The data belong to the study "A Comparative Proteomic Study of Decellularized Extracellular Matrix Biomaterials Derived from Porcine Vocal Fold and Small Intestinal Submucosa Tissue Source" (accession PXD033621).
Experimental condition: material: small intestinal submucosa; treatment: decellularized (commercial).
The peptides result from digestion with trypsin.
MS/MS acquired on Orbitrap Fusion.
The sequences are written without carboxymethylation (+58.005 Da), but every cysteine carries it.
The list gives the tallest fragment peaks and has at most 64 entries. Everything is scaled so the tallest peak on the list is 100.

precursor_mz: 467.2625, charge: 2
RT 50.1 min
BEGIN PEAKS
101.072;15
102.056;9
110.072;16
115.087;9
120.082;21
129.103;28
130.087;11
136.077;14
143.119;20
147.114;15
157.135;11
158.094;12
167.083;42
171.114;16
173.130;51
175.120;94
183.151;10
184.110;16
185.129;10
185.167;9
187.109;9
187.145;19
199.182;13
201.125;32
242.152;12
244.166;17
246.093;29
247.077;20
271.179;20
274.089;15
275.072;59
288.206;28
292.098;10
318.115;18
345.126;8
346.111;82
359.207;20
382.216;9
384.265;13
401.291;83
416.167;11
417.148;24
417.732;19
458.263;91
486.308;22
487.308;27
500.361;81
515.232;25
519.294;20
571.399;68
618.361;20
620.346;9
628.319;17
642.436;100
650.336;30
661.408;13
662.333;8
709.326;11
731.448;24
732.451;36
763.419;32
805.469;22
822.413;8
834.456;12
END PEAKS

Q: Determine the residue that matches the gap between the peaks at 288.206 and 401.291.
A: The observed gap, 113.085, agrees with the residue mass of leucine or isoleucine (L/I), 113.084.

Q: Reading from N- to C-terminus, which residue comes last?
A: Arginine, R.

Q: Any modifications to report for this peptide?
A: Yes. Modification(s): dioxidation on M2.

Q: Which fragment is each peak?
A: y6 (642.436), y1 (175.120), precursor-H2O++ (458.263), y3 (401.291), b3-NH3 (346.111), y4 (500.361), y5 (571.399), b2-NH3 (275.072), y2 (288.206), b5-H2O (515.232), b4-NH3 (417.148), y7 (805.469), y2-NH3 (271.179), internal AV-CO (143.119), b6-H2O (628.319), internal AV (171.114), a1 (101.072), b2-H2O (274.089), y3-NH3 (384.265), internal AAV (242.152), y1-NH3 (158.094), b4-H2O (416.167), b2 (292.098), b3-H2O (345.126)

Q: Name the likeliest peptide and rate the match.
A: QM(+31.99)AAVLLR 90%

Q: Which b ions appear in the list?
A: b2.

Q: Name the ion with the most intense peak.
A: The identity of the m/z 642.436 peak is y6: the last 6 residues (AAVLLR), charge 1+.

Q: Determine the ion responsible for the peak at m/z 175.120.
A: Ion: y1. m/z: 175.120. Corresponds to the last residue (R), charge 1+.